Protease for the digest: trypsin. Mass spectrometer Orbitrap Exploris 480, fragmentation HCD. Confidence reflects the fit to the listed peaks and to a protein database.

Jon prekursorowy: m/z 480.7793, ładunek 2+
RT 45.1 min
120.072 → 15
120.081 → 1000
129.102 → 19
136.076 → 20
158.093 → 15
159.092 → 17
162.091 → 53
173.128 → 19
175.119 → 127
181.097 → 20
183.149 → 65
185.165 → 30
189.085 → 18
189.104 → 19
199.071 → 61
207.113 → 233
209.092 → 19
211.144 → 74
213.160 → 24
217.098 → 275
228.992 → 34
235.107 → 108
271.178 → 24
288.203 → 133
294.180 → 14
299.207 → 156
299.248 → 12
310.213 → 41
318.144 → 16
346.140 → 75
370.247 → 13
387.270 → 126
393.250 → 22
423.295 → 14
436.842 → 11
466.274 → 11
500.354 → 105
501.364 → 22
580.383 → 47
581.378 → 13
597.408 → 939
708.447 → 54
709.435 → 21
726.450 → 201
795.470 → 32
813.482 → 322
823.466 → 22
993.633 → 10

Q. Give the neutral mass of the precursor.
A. M = (m/z − 1.00728) × 2 = 959.544 Da.

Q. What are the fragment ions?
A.
* 120.081 = imm. F
* 158.093 = y1-NH3
* 175.119 = y1
* 183.149 = int. PL-CO
* 185.165 = int. LV-CO
* 207.113 = a2
* 211.144 = int. PL
* 213.160 = int. LV
* 217.098 = b2-H2O
* 235.107 = b2
* 271.178 = y2-NH3
* 288.203 = y2
* 299.207 = y5 2+
* 310.213 = int. PLV
* 346.140 = b3-H2O
* 370.247 = y3-NH3
* 387.270 = y3
* 423.295 = int. PLVL
* 500.354 = y4
* 580.383 = y5-NH3
* 597.408 = y5
* 726.450 = y6
* 795.470 = y7-H2O
* 813.482 = y7

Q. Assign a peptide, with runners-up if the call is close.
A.
* FSEPLVLR	99%